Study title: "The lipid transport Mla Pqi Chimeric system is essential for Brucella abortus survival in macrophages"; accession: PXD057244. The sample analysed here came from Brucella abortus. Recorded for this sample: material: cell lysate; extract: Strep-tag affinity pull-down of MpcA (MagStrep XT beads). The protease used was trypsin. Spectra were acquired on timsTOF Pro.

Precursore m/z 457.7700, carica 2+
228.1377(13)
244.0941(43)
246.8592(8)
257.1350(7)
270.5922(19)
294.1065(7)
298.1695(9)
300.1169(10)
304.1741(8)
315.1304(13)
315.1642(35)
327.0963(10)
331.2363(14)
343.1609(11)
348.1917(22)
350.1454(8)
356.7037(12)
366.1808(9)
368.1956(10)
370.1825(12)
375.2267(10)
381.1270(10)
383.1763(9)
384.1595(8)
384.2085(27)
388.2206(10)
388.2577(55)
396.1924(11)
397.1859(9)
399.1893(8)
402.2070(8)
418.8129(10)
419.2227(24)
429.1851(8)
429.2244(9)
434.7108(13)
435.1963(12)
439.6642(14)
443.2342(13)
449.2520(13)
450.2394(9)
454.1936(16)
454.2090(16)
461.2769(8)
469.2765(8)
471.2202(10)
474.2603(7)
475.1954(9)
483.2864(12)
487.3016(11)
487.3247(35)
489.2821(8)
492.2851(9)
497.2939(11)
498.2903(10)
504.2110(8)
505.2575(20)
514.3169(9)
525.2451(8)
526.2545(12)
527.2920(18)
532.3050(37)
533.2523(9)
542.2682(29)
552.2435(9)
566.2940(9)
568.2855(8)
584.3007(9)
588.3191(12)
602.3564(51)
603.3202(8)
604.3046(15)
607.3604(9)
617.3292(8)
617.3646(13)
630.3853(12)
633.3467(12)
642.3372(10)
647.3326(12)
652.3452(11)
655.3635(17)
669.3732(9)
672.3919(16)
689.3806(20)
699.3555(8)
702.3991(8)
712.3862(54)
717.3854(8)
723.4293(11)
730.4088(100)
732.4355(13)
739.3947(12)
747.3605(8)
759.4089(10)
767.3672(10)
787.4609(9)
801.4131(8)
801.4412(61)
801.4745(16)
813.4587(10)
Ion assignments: [(331.2363, "y3"), (388.2577, "y4"), (487.3247, "y5"), (602.3564, "y6"), (730.4088, "y7"), (801.4412, "y8"), (527.2920, "b5"), (584.3007, "b6"), (712.3862, "y7-H2O"), (356.7037, "y7-H2O^2"), (566.2940, "b6-H2O"), (449.2520, "prec-NH3^2"), (315.1304, "internal-AQD"), (343.1609, "internal-QDV")]
Proposed peptide: LAQDVGAIK 99%
Mods: none; Molecular formula: C40H71N11O13; Calculated mass: 913.5233 Da; Precursor mass error: +2.4 ppm; Protein: NADH-quinone oxidoreductase (nuoG, Q57DU5); Taxon: Brucella abortus; Neutral mass: 913.525 Da; Order taken from the database: A7-K9